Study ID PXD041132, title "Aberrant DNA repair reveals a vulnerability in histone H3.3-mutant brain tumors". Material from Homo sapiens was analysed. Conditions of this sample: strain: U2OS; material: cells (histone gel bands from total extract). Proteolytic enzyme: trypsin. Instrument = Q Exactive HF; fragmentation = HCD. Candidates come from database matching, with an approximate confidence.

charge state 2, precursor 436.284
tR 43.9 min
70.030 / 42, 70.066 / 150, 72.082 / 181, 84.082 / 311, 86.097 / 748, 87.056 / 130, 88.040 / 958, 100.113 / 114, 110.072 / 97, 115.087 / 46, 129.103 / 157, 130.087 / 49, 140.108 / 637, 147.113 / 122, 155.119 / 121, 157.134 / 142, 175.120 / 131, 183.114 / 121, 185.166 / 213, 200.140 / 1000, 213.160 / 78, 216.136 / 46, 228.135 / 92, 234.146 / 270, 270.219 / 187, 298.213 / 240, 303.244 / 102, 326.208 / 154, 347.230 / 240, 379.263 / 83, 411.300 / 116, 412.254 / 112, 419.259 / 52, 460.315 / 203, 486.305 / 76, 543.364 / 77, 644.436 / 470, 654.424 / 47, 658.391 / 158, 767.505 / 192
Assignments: 147.113: y1 +K | 234.146: y2 +S | 347.230: y3 +I | 460.315: y4 +I | 644.436: y5 +K(+56.03) | 379.263: y6 2+ +I | 228.135: b2 +NI | 412.254: b3 +K(+56.03) | 129.103: y1-H2O | 130.087: y1-NH3 | 216.136: y2-H2O | 87.056: a1 | 200.140: a2 | 270.219: int(IK(+56.03)-CO) | 298.213: int(IK(+56.03)) | 411.300: int(IK(+56.03)I) | 84.082: imm. K-NH3 | 86.097: imm. L/I
Peptide: NIK(+56.03)IISK, 0.90
Mods: propionylation on K3; Molecular formula: C40H74N10O11; Theoretical neutral mass: 870.5539 Da; Matched intensity: 54%; Cleavages seen: 6 of 6; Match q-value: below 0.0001; Source protein: Pyruvate kinase PKM (PKM, P14618); Residues: 264-270; Neutral mass: 870.553 Da